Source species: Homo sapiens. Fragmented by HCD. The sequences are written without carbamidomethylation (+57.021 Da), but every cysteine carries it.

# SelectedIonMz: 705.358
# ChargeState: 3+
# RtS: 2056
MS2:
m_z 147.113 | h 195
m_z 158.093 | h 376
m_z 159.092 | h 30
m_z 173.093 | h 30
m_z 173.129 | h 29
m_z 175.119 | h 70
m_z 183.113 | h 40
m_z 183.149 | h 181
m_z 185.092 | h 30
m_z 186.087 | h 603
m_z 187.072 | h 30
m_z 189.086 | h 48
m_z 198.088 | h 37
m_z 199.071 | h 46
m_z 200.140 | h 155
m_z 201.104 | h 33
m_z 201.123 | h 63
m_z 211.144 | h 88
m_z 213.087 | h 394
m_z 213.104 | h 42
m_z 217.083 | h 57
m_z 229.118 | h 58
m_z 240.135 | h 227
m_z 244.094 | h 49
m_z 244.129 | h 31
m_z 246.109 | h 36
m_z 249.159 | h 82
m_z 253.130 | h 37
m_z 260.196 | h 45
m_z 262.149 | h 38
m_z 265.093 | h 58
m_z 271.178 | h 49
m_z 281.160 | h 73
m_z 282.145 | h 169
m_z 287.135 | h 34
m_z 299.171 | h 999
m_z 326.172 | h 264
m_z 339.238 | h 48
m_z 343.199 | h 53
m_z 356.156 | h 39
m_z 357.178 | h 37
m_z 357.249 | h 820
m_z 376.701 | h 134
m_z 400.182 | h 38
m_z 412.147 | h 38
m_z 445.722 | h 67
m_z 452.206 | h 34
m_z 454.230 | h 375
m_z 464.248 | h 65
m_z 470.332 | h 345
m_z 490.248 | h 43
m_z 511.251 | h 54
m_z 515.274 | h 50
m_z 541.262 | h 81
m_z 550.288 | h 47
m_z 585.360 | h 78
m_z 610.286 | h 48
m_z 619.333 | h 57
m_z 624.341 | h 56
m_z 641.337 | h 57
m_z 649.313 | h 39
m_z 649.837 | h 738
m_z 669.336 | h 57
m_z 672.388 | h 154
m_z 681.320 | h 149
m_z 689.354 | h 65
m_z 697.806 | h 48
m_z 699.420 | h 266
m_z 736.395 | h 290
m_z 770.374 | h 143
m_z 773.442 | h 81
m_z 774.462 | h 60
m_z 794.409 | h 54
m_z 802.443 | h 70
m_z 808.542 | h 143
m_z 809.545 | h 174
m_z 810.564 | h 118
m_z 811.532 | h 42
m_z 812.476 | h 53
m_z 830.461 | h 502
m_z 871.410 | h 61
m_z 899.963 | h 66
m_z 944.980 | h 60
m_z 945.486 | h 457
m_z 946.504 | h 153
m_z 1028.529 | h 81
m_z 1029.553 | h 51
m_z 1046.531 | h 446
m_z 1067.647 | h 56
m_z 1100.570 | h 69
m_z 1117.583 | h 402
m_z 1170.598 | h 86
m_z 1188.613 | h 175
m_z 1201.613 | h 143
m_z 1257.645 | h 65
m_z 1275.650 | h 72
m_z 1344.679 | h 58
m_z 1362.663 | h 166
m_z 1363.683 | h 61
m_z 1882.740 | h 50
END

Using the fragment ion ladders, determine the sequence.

The precursor at m/z 705.358, charge 3+, has a neutral mass of 2113.052 Da.

y ladder as read from the C-terminus, with water plus a proton (19.018) as the base:
y1 147.113: +128.095 = K
y2 260.196: +113.083 = L/I
y3 357.249: +97.053 = P
y4 470.332: +113.083 = L/I
y5 585.360: +115.028 = D
y6 672.388: +87.028 = S
y7 773.442: +101.054 = T
y8 830.461: +57.019 = G
y9 945.486: +115.025 = D
y10 1046.531: +101.045 = T
y11 1117.583: +71.052 = A
y12 1188.613: +71.030 = A
y13 1275.650: +87.037 = S
y14 1362.663: +87.013 = S
Taking the last y ion from MH+ leaves 751.40 = an open gap

b ladder, read from the N-terminal end, beginning with a proton (1.007):
b2 186.087: +185.080 = a gap (could be A + N, or G + Q, in either order)
b3 299.171: +113.084 = L/I
b5 511.251: +212.080 = a gap (could be D + P, in either order)
b6 624.341: +113.090 = L/I

b 624.341 plus y 1362.663 differs from the neutral mass plus two protons by 128.06 = Q

So far the sequence reads <185.080>L<212.080>LQSSAATDGTSDLPLK, with masses in place of the unread parts. Leu and Ile weigh the same, so both are written L.

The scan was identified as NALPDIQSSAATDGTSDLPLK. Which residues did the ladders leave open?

- NA: calculated 185.080, observed 185.080
- PD: calculated 212.080, observed 212.080
Calculated mass 2113.054 Da; observed 2113.052 Da.

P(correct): 0.99
Fragment ions: 147.113 y(1), 158.093 a(2), 173.093 internal-AT, 183.149 internal-LP-CO, 185.092 internal-PD-CO, 186.087 b(2), 189.086 internal-TS, 199.071 internal-TD-H2O, 201.123 internal-DI-CO, 211.144 internal-LP, 213.087 internal-PD, 217.083 internal-TD, 229.118 internal-DI, 244.129 internal-AAT, 246.109 internal-SSA, 260.196 y(2), 271.178 a(3), 281.160 b(3)-H2O, 282.145 b(3)-NH3, 299.171 b(3), 326.172 internal-LPD, 339.238 y(3)-H2O, 357.178 internal-DIQ, 357.249 y(3), 454.230 internal-PDIQ, 464.248 y(9)-H2O++, 470.332 y(4), 511.251 b(5), 541.262 internal-PDIQS, 550.288 y(11)-H2O++, 585.360 y(5), 624.341 b(6), 672.388 y(6), 773.442 y(7), 830.461 y(8), 945.486 y(9), 1028.529 y(10)-H2O, 1046.531 y(10), 1117.583 y(11), 1170.598 y(12)-H2O, 1188.613 y(12), 1257.645 y(13)-H2O, 1275.650 y(13), 1344.679 y(14)-H2O, 1362.663 y(14)